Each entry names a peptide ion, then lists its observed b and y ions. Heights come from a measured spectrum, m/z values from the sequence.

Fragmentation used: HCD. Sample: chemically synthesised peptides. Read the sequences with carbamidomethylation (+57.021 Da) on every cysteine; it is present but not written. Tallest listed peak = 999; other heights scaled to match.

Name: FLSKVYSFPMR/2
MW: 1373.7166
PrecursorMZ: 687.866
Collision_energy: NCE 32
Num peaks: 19
175.12 141 y1
261.16 234 b2
348.19 90 b3
403.21 132 y3
476.29 69 b4
514.27 127 y8^2
550.28 113 y4
557.79 203 y9^2
575.36 189 b5
614.33 56 y10^2
637.31 310 y5
738.42 29 b6
800.38 999 y6
899.44 782 y7
972.52 26 b8
1027.54 128 y8
1114.57 477 y9
1200.61 13 b10
1227.66 15 y10

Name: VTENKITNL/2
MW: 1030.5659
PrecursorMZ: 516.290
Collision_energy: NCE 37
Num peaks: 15
132.10 597 y1
201.12 999 b2
246.14 305 y2
330.17 300 b3
347.19 144 y3
444.21 165 b4
460.28 62 y4
572.30 398 b5
588.37 334 y5
685.39 603 b6
702.41 428 y6
786.44 209 b7
831.46 334 y7
900.48 69 b8
932.50 321 y8

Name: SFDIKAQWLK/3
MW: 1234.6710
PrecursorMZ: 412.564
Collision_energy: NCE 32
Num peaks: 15
147.11 620 y1
235.11 282 b2
260.20 236 y2
350.13 69 b3
387.24 586 y6^2
443.78 325 y7^2
446.28 253 y3
501.29 313 y8^2
574.33 156 y4
574.83 65 y9^2
645.37 999 y5
662.35 13 b6
773.47 713 y6
886.55 45 y7
1001.58 18 y8

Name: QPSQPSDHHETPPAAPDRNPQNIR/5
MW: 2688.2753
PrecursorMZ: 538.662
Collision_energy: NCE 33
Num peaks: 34
175.12 75 y1
226.12 283 b2
288.20 15 y2
313.15 22 b3
314.18 34 y5^2
370.53 213 y9^3
371.20 62 y6^2
402.25 42 y3
441.21 8 b4
449.25 133 y7^2
450.24 40 y12^3
482.59 127 y13^3
506.77 95 y8^2
538.26 180 b5
555.29 999 y9^2
590.81 185 y10^2
604.97 44 y16^3
622.77 24 b11^2
626.33 182 y11^2
627.36 77 y5
650.30 12 b18^3
650.66 51 y17^3
671.29 12 b12^2
674.86 270 y12^2
688.32 386 b19^3
718.01 15 y19^3
723.38 140 y13^2
741.40 36 y6
750.37 257 y20^3
755.34 34 b14^2
773.91 81 y14^2
793.05 16 y21^3
838.43 87 y15^2
906.96 41 y16^2

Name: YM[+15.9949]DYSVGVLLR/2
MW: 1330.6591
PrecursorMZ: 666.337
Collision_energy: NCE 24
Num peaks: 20
175.12 71 y1
288.20 75 y2
311.11 374 b2
401.29 222 y3
426.13 308 b3
500.36 45 y4
557.38 445 y5
584.81 133 y10^2
589.20 121 b4
656.45 216 y6
676.23 45 b5
743.48 498 y7
775.30 46 b6
832.32 10 b7
906.54 235 y8
931.39 37 b8
1021.57 999 y9
1044.47 13 b9
1157.55 7 b10
1168.60 49 y10

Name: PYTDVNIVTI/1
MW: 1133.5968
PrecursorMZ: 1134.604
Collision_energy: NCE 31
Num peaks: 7
261.12 224 b2
362.17 247 b3
477.20 999 b4
576.27 594 b5
690.31 842 b6
803.39 817 b7
902.46 158 b8

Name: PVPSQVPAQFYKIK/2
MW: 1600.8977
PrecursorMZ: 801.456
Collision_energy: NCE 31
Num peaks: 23
147.11 63 y1
197.13 148 b2
260.20 31 y2
294.18 8 b3
388.29 31 y3
497.79 19 y8^2
509.27 43 b5
547.32 5 y9^2
551.36 30 y4
608.34 59 b6
611.35 24 y10^2
654.87 45 y11^2
698.42 32 y5
703.40 999 y12^2
752.93 43 y13^2
826.48 16 y6
897.52 21 y7
994.57 796 y8
1093.64 120 y9
1214.62 5 b11
1221.70 30 y10
1308.73 56 y11
1405.78 206 y12

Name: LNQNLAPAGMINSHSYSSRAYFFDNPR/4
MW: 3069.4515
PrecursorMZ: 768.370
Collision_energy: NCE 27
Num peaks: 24
175.12 243 y1
228.13 195 b2
356.19 91 b3
386.21 69 y3
470.24 117 b4
654.36 45 b6
680.33 82 y11^2
750.34 145 y19^3
759.37 171 b21^3
805.37 110 y13^2
806.37 999 y21^3
830.05 420 y22^3
873.90 53 y14^2
905.76 57 y24^3
917.42 92 y15^2
943.45 101 b18^2
958.44 76 y7
974.44 62 y16^2
986.46 40 y26^3
1030.98 87 y17^2
1125.01 107 y19^2
1160.53 65 y20^2
1209.06 233 y21^2
1244.58 58 y22^2

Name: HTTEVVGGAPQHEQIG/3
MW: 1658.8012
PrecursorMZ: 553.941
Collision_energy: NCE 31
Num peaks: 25
189.12 197 y2
239.11 161 b2
334.17 135 b6^2
340.16 56 b3
362.68 205 b7^2
391.20 187 b8^2
404.70 185 y7^2
440.22 65 y8^2
446.22 30 y4
469.20 286 b4
475.24 107 b10^2
568.27 999 b5
583.28 101 y5
607.80 82 b12^2
667.34 231 b6
672.32 133 b13^2
724.36 52 b7
736.35 592 b14^2
781.38 503 b8
808.39 420 y7
852.42 166 b9
879.43 34 y8
936.45 52 y9
993.47 176 y10
1077.53 36 b11

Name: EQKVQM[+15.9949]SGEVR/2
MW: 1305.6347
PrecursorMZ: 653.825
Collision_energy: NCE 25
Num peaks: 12
175.12 999 y1
258.11 339 b2
274.19 123 y2
485.27 215 b4
525.27 925 y9^2
547.28 131 y5
589.30 881 y10^2
613.33 955 b5
694.32 138 y6
822.38 725 y7
921.45 741 y8
1049.54 136 y9

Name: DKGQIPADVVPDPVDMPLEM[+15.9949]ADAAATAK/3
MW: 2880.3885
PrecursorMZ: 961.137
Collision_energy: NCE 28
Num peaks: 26
147.11 97 y1
319.20 89 y3
390.23 72 y4
461.27 70 y5
542.29 469 b5
602.80 999 y12^2
647.34 116 y7
668.32 242 y13^2
710.38 73 b7
718.37 169 y8
773.89 123 b15^2
823.89 329 y16^2
825.41 166 b8
865.41 174 y9
924.48 283 b9
929.93 533 y18^2
979.47 128 y19^2
994.45 188 y10
1023.55 822 b10
1107.54 116 y11
1204.59 833 y12
1235.63 263 b12
1335.63 213 y13
1450.66 238 y14
1646.78 94 y16
1677.82 102 b16